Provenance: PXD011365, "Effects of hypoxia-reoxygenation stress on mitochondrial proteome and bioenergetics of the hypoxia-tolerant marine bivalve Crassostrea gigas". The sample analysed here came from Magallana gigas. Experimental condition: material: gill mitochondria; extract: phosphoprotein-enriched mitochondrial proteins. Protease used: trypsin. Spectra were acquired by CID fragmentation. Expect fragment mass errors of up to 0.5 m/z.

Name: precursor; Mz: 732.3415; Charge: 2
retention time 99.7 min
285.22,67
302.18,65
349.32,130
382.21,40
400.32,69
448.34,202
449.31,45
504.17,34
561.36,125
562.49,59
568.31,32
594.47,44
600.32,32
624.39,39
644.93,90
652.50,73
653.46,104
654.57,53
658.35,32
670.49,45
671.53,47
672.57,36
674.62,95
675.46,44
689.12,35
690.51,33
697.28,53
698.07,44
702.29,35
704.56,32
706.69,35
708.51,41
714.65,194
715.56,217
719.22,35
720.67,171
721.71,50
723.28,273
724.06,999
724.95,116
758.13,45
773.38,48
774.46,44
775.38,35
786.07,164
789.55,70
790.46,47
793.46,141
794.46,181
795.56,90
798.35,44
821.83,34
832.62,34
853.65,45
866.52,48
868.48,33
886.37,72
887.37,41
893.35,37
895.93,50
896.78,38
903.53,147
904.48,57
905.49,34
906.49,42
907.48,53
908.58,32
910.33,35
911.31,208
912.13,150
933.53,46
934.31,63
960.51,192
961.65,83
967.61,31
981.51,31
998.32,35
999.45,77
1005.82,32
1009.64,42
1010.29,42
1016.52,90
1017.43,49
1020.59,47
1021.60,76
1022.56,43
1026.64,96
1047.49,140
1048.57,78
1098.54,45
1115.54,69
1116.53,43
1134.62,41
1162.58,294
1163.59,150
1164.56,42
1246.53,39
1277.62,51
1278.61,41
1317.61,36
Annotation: 349.32 = y3 | 448.34 = y4 | 674.62 = y6 | 789.55 = y7 | 960.51 = y9 | 1047.49 = y10 | 1162.58 = y11 | 1277.62 = y12 | 302.18 = b2 | 504.17 = b4 | 1016.52 = b9 | 1115.54 = b10 | 1246.53 = b11 | 1317.61 = b12 | 658.35 = b6-NH3 | 773.38 = b7-NH3 | 999.45 = b9-NH3 | 1098.54 = b10-NH3 | 561.36 = y5 or b5 | 903.53 = y8 or b8 | 723.28 = precursor-H2O++ | 449.31 = y4 isotope | 961.65 = y9 isotope | 1017.43 = b9 isotope | 1048.57 = y10 isotope | 1116.53 = b10 isotope | 1163.59 = y11 isotope | 1278.61 = y12 isotope
ID: WDDSGNDIIVMAK
Assignment confidence: 90%
Close rivals: nothing close
Modifications: none
Calculated mass: 1462.6762 Da
Precursor error: -5.3 ppm
Share of listed intensity explained: 33%
Bond coverage: 10 of 12
Measured neutral mass: 1462.668 Da
Order not fixed by the main ion series: G5-N6